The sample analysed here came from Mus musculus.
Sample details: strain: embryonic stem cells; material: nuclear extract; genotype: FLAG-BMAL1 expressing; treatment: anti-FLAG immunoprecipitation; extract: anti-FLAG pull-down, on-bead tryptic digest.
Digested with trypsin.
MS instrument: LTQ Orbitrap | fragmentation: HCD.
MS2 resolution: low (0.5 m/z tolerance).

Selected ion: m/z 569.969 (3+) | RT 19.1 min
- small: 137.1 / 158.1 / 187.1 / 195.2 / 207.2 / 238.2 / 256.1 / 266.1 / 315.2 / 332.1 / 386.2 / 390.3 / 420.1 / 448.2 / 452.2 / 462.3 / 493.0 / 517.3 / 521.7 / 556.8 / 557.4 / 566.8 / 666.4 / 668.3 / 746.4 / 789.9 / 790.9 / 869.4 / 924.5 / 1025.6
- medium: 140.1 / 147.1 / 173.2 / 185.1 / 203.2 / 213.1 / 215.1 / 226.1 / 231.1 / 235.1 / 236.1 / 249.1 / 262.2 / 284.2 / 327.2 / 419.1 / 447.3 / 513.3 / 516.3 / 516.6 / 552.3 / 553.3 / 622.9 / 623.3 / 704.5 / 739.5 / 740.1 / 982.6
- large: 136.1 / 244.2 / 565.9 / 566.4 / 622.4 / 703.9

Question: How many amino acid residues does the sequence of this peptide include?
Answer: The peptide is 15 residues long.

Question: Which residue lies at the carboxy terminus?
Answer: K = lysine.

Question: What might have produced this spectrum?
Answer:
- ETAYIVERPSTAKDK (confident, 99%)

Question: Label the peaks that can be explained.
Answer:
147.1  y1 +K
262.2  y2 +D
390.3  y3 +K
746.4  y7
516.6  y9++ +ER
565.9  y10++ +V
622.4  y11++ +I
703.9  y12++ +Y
739.5  y13++ +A
789.9  y14++ +T
231.1  b2 +ET
213.1  b2-H2O
284.2  b3-H2O
447.3  b4-H2O
203.2  a2
136.1  imm Y
448.2  b4-H2O 13C

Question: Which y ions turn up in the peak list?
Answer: y1, y2, y3, y7, y9, y10, y11, y12, y13 and y14.

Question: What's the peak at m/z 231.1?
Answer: The peak at m/z 231.1 belongs to b2, i.e. the first 2 residues (ET), charge 1+.